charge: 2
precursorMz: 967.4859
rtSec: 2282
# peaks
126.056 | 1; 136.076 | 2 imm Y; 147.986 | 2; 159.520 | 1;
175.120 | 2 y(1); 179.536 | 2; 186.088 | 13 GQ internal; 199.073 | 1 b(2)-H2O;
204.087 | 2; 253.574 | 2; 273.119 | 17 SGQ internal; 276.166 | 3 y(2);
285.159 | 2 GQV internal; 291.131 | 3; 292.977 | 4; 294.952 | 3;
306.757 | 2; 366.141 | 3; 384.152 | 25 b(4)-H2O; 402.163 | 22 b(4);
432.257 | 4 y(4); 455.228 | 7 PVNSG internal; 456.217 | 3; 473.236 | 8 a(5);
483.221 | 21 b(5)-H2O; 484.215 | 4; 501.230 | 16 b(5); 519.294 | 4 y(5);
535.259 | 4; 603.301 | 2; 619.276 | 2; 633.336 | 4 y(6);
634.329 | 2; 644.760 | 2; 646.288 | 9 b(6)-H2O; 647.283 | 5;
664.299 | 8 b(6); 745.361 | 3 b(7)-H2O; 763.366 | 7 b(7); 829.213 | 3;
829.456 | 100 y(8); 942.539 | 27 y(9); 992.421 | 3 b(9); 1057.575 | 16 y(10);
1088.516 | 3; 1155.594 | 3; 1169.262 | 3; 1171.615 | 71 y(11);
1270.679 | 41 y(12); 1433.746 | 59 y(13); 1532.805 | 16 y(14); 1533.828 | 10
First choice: ESGQVYVNDLPVNSGVTR [99%]
Elemental formula: C82H132N24O30; Theoretical neutral mass: 1932.9541 Da; Error: +1.6 ppm; Intensity explained: 88%; Protein: Glycoprotein integral membrane protein 1 (GINM1, Q9NU53); Position in protein: 68-85; Taxon: Homo sapiens; Measured neutral mass: 1932.957 Da; Order not fixed by the main ion series: E1-Q4, P11-V12, G15-V16

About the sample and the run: Sample origin: Homo sapiens. How were the ions fragmented? By HCD.